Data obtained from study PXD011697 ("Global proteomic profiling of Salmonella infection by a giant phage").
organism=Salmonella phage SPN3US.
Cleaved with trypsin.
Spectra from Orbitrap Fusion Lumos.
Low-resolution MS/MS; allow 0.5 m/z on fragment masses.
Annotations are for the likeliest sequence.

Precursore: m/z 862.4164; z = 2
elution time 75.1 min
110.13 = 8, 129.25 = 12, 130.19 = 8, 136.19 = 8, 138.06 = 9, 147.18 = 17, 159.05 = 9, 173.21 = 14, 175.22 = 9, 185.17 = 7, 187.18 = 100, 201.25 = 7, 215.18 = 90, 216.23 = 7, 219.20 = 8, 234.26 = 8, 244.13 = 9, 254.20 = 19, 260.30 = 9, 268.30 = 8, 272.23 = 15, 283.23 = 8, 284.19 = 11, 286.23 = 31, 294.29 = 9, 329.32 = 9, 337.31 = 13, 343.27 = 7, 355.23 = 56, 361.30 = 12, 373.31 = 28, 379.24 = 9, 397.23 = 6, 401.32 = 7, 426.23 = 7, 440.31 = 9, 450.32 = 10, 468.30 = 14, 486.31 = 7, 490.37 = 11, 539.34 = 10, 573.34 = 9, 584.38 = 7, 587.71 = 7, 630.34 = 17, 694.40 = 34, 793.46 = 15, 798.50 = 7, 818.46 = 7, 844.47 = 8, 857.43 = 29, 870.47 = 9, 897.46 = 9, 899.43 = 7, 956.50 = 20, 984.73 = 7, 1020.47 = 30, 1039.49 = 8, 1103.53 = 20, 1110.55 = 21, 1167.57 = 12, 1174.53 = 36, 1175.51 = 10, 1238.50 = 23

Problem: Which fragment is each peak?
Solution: 147.18 y1; 260.30 y2; 361.30 y3; 490.37 y4; 694.40 y6; 857.43 y7; 1020.47 y8; 1167.57 y9; 584.38 y9(2+); 1238.50 y10; 215.18 b2; 286.23 b3; 373.31 b4; 486.31 b5; 343.27 y3-H2O; 268.30 b3-H2O; 355.23 b4-H2O; 468.30 b5-H2O; 539.34 b6-H2O; 187.18 a2; 136.19 imm Y

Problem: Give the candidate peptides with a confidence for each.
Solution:
1. TLASIAM[Oxidation]YYGM[Oxidation]ETIK [0.99]

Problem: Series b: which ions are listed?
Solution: b2, b3, b4 and b5.

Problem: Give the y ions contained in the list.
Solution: y1, y2, y3, y4, y6, y7, y8, y9 and y10.